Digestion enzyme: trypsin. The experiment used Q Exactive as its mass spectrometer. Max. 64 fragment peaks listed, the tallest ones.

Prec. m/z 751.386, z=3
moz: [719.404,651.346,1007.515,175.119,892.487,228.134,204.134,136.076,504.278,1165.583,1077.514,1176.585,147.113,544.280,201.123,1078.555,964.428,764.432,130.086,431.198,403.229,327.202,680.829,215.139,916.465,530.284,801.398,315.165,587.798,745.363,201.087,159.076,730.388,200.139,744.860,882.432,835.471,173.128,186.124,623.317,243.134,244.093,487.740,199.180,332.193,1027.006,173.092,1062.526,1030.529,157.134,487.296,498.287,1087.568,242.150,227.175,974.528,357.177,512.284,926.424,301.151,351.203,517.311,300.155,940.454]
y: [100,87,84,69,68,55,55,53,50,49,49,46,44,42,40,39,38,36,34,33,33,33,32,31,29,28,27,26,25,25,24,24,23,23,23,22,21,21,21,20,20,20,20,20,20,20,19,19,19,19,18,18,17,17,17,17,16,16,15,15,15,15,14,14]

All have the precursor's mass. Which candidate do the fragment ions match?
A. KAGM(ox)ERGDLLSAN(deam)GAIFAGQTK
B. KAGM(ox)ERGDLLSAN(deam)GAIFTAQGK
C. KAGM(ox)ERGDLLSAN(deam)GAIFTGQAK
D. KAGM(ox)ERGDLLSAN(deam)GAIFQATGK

Candidate B: KAGM(ox)ERGDLLSAN(deam)GAIFTAQGK. Per candidate, the matched b and y ions number 21 for A, 24 for B, 22 for C and 22 for D.

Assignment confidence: high
Fragment ions: y1-NH3 at 130.09, y1 at 147.11, SA internal at 159.08, TA internal at 173.09, LS-CO internal at 173.13, y2-H2O at 186.12, LL-CO internal at 199.18, b2 at 200.14, LS internal at 201.12, y2 at 204.13, LL internal at 227.18, GAI internal at 242.15, AN(deam)G internal at 244.09, TAQ internal at 301.15, y3-NH3 at 315.17, y3 at 332.19, N(deam)GAI internal at 357.18, y4 at 403.23, b8 2+ at 431.20, b9 2+ at 487.74, y5 at 504.28, b10 2+ at 544.28, b11 2+ at 587.80, b12 2+ at 623.32, y6 at 651.35, b13 2+ at 680.83, b15 2+ at 744.86, b15 2+ isotope at 745.36, y7 at 764.43, b16 2+ at 801.40, y8 at 835.47, y9 at 892.49, b18-H2O 2+ at 916.47, y10 at 1007.52, y20 2+ at 1027.01, y21-CH4SO 2+ at 1030.53, y21 2+ at 1062.53, y11 at 1078.56, b10 at 1087.57, y12 at 1165.58